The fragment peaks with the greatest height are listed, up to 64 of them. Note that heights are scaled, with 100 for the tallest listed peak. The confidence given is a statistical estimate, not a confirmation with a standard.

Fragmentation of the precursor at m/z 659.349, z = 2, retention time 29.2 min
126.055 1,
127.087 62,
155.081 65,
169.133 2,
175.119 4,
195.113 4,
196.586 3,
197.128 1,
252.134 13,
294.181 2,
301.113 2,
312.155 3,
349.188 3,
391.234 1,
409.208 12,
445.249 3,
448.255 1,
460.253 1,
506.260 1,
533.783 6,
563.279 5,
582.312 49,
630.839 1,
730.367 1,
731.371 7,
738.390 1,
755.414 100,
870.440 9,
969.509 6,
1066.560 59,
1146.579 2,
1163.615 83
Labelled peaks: 175.119 = y1 +R | 445.249 = y4 +AAQ | 755.414 = y7 +PNV | 870.440 = y8 +D | 969.509 = y9 +V | 1066.560 = y10 +P | 533.783 = y10++ | 1163.615 = y11 +P | 582.312 = y11++ | 630.839 = y12++ +P | 155.081 = b2 +GP | 252.134 = b3 +P | 349.188 = b4 +P | 448.255 = b5 +V | 563.279 = b6 +D | 738.390 = y7-NH3 | 1146.579 = y11-NH3 | 127.087 = a2 | 169.133 = int(PV-CO) | 195.113 = int(PP) | 197.128 = int(PV) | 294.181 = int(PPV) | 312.155 = int(PVD) | 391.234 = int(PPPV) | 409.208 = int(PPVD) | 506.260 = int(PPPVD)
First choice: GPPPVDPNVAAQR
Match probability: 99%
Mods: none | Molecular formula: C57H92N18O18 | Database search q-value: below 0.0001 | Protein match: Nucleoporin Nup159/Nup146 N-terminal domain-containing protein (SMACR_04904, A0A8S8ZPS7) | Location: 1090-1102 | Organism: Sordaria macrospora | Stretches of unproven order: P7-V9, A10-Q12

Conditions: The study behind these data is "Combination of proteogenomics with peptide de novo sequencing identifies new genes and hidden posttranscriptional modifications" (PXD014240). The sample material stems from Sordaria macrospora. Sample details: strain: R19027 (wild type); genotype: wild type; genome: PRJNA391581; material: mycelium; time: 7 days; medium: BMM liquid medium; method: trypsin digestion, pH 8. The proteins underwent trypsin digestion.